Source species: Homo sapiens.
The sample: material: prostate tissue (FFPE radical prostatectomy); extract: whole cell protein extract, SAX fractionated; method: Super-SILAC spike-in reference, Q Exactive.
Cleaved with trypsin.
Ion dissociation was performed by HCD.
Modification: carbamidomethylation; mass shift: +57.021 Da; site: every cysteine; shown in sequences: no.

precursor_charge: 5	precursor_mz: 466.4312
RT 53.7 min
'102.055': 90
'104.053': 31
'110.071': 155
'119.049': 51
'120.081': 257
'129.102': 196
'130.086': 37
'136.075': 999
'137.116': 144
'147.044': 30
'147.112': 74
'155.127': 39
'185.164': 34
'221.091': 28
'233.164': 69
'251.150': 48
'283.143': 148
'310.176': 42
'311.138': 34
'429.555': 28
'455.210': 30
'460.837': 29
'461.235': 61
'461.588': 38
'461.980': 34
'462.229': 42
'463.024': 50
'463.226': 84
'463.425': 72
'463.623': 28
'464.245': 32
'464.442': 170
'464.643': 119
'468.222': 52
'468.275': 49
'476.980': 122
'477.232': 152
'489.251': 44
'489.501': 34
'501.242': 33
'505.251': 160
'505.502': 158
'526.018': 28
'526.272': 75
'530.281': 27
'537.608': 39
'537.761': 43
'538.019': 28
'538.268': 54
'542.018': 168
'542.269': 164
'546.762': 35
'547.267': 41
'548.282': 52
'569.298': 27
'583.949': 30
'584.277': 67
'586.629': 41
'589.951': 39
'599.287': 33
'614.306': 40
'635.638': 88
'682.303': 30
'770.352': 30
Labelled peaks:
mz,ion
147.112,y1 +K
429.555,y10^3+
547.267,y13^3+ +SHE
589.951,y14^3+ +Q
635.638,y15^3+ +H
311.138,b2 +YF
129.102,y1-H2O
130.086,y1-NH3
283.143,a2
463.024,prec-NH3^5+
526.272,internal-FLHQ
102.055,Imm-E
104.053,Imm-M
110.071,Imm-H
120.081,Imm-F
136.075,Imm-Y
463.226,prec-NH3^5+ isotope
463.425,prec-NH3^5+ 2nd isotope
463.623,prec-NH3^5+ 3rd isotope
Candidate sequences:
1) YFLHQSHEEREHAEKLM[Oxidation]K [fairly high, 90%]
Modifications: oxidation on M17; Molecular formula: C102H154N30O31S; Mass error: +3.4 ppm; Intensity explained: 48%; Protein match: Ferritin heavy chain (FTH1, P02794); Position in protein: 55-72; Species: Homo sapiens